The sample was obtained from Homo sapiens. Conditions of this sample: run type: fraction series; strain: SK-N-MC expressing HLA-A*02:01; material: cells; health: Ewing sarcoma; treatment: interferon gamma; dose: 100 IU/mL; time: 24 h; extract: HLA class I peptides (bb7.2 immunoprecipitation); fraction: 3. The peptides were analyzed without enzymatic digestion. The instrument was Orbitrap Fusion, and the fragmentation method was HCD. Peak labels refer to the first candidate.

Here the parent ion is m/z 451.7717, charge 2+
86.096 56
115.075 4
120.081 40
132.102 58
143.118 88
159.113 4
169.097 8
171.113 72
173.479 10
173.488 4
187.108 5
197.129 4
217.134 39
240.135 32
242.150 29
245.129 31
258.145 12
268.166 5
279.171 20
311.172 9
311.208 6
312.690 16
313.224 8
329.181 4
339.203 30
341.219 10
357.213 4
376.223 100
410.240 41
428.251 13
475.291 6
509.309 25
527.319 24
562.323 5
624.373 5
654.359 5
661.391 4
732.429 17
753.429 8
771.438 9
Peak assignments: y1 = 132.102, y2 = 279.171, y3 = 376.223, y4 = 475.291, y5 = 562.323, y6 = 661.391, y7 = 732.429, b2 = 171.113, b3 = 242.150, b4 = 341.219, b5 = 428.251, b6 = 527.319, b7 = 624.373, b8 = 771.438, b5-H2O = 410.240, b6-H2O = 509.309, b8-H2O = 753.429, a2 = 143.118, a4 = 313.224, internal VS-CO = 159.113, internal VS-H2O = 169.097, internal VS = 187.108, internal VP = 197.129, internal PF-CO = 217.134, internal AVS-H2O = 240.135, internal PF = 245.129, internal AVS = 258.145, internal VAVS = 357.213, immonium L/I = 86.096, immonium F = 120.081
Proposed sequence: AVAVSVPFL (prob. 99%)
Molecular formula: C44H71N9O11; Calculated monoisotopic mass: 901.5273 Da; Mass error: +1.7 ppm; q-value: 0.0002; Source protein: Disintegrin and metalloproteinase domain-containing protein 22 (ADAM22, Q9P0K1); Residues: 4-12; Species: Homo sapiens; Neutral mass: 901.529 Da